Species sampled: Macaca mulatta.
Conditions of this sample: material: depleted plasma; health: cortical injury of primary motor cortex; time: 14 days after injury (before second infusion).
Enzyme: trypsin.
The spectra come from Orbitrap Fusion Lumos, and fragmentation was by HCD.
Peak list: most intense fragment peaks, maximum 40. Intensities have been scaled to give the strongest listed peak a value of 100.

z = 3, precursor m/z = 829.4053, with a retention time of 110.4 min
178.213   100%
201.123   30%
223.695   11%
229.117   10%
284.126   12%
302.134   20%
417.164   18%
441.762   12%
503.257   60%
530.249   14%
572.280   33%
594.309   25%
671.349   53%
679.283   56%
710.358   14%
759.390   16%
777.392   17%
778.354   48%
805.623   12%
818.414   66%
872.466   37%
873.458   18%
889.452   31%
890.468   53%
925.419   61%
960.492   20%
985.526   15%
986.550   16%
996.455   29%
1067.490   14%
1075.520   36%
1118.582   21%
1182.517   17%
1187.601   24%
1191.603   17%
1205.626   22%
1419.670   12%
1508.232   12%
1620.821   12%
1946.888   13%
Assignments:
a2	201.123
b2	229.117
internal DSV-H2O	284.126
internal DSV	302.134
internal DSVD	417.164
b12-H2O 2+	594.309
y6	679.283
b14 2+	710.358
b8	777.392
y7	778.354
b9-H2O	872.466
b9	890.468
y8	925.419
y9	996.455
y10	1067.490
b11	1118.582
y11	1182.517
b12-H2O	1187.601
b12	1205.626
Best hit: EVGSPHGIILDSVDAAFVC[+57.0215]P[+15.9949]GSSR
Probability correct: 0.35
Not ruled out: something else, 0.65
Precursor neutral mass: 2485.194 Da